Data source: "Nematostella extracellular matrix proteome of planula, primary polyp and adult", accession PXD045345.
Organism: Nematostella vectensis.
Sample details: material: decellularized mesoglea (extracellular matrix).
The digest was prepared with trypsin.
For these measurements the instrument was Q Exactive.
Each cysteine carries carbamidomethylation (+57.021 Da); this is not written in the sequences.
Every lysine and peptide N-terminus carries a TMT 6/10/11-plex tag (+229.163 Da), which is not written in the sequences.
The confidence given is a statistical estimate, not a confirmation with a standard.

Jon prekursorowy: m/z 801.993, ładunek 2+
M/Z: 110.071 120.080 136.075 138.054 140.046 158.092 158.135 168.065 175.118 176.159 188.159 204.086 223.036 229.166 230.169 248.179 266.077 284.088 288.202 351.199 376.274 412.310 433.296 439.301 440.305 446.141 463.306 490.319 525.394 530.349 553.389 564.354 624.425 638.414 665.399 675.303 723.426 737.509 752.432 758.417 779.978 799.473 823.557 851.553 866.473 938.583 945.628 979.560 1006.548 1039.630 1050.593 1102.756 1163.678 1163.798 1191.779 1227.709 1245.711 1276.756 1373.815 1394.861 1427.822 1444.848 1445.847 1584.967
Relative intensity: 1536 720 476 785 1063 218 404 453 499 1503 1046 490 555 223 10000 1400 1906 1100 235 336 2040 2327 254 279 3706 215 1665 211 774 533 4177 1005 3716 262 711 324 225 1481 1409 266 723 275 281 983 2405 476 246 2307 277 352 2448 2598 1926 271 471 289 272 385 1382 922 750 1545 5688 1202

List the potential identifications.
PILALNSTTSK
Chance of being right: 0.99

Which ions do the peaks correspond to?
mz,ion
230.169,cleaved tag
376.274,y1
412.310,a2
440.305,b2
463.306,y2
525.394,a3
553.389,b3
564.354,y3
624.425,b4
665.399,y4
737.509,b5
752.432,y5
823.557,a6
851.553,b6
866.473,y6
938.583,b7
979.560,y7
1039.630,b8
1050.593,y8
1163.678,y9
1227.709,b10
1276.756,y10

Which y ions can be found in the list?
y1, y2, y3, y4, y5, y6, y7, y8, y9 and y10.

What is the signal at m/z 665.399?
m/z 665.399 is y4: the last 4 residues (TTSK), charge 1+.